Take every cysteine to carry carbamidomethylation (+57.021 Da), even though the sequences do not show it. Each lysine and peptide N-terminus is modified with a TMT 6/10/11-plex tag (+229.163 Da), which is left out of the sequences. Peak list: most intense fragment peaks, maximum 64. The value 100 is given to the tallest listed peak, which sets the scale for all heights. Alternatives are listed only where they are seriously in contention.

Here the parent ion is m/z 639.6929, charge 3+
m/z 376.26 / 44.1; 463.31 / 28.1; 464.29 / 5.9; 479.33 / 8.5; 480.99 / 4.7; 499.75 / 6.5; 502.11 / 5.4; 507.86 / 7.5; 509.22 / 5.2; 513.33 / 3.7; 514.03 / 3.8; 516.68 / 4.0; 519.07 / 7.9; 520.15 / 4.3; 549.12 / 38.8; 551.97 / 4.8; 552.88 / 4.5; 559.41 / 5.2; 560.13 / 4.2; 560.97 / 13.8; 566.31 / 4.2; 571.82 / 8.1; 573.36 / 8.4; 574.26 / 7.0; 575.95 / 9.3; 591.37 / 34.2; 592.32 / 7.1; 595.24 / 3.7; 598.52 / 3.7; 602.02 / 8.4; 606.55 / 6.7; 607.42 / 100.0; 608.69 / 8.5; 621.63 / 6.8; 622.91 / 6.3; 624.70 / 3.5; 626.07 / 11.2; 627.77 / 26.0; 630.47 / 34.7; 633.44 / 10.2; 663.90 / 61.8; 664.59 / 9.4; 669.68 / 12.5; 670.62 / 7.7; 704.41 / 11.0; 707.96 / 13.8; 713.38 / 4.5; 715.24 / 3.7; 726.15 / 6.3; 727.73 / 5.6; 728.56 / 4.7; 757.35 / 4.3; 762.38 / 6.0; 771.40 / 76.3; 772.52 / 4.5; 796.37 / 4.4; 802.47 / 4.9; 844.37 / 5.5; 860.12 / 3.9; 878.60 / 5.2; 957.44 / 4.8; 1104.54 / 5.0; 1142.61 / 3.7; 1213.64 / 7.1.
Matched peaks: 376.26 = y1, 463.31 = y2, 464.29 = y2 M+1, 479.33 = b6 2+, 480.99 = y7 2+, 507.86 = b7 2+, 571.82 = b8 2+, 573.36 = y3-H2O, 591.37 = y3, 592.32 = y3 M+1, 602.02 = y9 2+, 607.42 = b9 2+, 663.90 = b10 2+, 704.41 = y4, 715.24 = b4, 771.40 = b12 2+, 844.37 = b5, 957.44 = b6, 1142.61 = b8, 1213.64 = b9
Ranked matches: {"QVEEEIGQAIQSK": "confident"}
PTMs: only the fixed ones | Formula: C77[13C]8H143N19[15N]2O28 | Mass error: -2.7 ppm | Cleavages seen: 9 of 12 | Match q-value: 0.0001 | Termini: one end was not made by the enzyme | Order not shown by the fragments: Q1-E4

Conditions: The specimen is from Rattus norvegicus. The sample: strain: Han Wistar (RjHan:WI); time: 12 weeks on diet; diet: CDAA and CSAA animals mixed in one TMT plex. Protein cleavage by trypsin. Instrument used: Orbitrap Fusion Lumos. Fragmentation used: CID. Expect fragment mass errors of up to 0.5 m/z.